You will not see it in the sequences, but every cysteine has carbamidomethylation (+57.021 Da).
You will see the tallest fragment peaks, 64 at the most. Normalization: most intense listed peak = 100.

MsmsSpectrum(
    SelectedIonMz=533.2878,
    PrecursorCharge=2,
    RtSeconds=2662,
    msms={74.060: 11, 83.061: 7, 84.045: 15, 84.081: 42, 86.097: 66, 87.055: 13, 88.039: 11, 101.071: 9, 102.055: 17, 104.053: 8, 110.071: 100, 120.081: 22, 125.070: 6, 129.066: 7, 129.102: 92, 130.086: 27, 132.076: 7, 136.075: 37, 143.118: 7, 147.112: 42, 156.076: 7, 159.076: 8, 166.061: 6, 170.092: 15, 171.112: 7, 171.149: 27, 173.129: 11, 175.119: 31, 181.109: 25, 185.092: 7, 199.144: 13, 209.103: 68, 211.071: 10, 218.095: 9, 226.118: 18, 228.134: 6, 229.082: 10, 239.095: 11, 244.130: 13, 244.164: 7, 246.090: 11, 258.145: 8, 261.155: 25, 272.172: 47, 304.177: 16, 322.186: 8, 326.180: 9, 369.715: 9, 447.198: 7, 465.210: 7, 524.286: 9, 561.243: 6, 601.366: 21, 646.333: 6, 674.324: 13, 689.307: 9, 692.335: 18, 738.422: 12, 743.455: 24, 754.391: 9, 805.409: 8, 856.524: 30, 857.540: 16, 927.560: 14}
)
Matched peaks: immonium E-H2O = 84.045; immonium K-NH3 = 84.081; immonium L/I = 86.097; immonium N = 87.055; immonium E = 102.055; immonium H = 110.071; y1-H2O = 129.102; y1-NH3 = 130.086; y1 = 147.112; b2-H2O = 211.071; int(GGL) = 228.134; b2 = 229.082; y2-NH3 = 244.130; y2 = 261.155; y7^2+ = 369.715; b4-H2O = 447.198; b4 = 465.210; parent-H2O^2+ = 524.286; b6-H2O = 561.243; y6 = 601.366; b7-H2O = 674.324; b7 = 692.335; y7 = 738.422; b8 = 805.409
First choice: [Acetyl]-EGVHGGLINK (prob. 0.60)
Measured neutral mass: 1064.561 Da

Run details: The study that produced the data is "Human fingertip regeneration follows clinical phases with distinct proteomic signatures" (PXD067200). Species: Homo sapiens. Experimental condition: material: wound fluid; clinical group: fingertip amputation wound; treatment: silicone finger cap. Proteolysis was carried out with trypsin. The instrument used was Q Exactive HF.